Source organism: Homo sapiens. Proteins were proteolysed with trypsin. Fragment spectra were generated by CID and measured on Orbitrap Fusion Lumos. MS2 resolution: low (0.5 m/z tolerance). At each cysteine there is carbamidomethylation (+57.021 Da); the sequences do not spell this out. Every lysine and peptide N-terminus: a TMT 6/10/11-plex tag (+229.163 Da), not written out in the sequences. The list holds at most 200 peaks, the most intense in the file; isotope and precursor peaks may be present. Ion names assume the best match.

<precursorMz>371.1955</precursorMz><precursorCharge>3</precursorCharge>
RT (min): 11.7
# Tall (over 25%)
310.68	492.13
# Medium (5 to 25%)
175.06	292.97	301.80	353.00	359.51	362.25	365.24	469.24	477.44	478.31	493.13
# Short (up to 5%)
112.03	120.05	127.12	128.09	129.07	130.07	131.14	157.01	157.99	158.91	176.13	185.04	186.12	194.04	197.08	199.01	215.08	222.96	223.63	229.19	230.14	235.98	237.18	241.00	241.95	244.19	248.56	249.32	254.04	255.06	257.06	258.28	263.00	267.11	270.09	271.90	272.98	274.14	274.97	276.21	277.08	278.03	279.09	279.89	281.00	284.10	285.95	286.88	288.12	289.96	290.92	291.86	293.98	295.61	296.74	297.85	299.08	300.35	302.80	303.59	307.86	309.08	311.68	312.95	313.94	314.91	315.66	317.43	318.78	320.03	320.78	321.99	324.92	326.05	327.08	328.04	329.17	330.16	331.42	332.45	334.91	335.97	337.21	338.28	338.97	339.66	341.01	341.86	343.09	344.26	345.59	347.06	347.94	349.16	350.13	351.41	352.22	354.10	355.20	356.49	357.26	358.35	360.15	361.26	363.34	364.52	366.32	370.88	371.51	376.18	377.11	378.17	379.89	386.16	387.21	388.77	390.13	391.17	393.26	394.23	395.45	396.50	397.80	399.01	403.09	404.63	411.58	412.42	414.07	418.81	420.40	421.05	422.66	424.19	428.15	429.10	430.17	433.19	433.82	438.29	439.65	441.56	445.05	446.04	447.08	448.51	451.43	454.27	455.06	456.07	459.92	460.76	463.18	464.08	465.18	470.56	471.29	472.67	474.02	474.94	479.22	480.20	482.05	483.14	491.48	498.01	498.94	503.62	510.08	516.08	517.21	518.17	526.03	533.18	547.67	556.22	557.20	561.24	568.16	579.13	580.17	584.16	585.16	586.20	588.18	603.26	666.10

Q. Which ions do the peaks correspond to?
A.
* 175.06 = y1 +R
* 289.96 = y2 +D
* 446.04 = y3 +R
* 310.68 = y5²⁺ +SS
* 492.13 = b2 +FD
* 469.24 = b6²⁺
* 349.16 = a1
* 365.24 = precursor-H2O³⁺
* 447.08 = y3+i
* 493.13 = b2+i

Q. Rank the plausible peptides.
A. FDSSRDR
Posterior probability: 0.95
Next best: nothing close

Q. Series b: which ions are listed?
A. b2 and b6.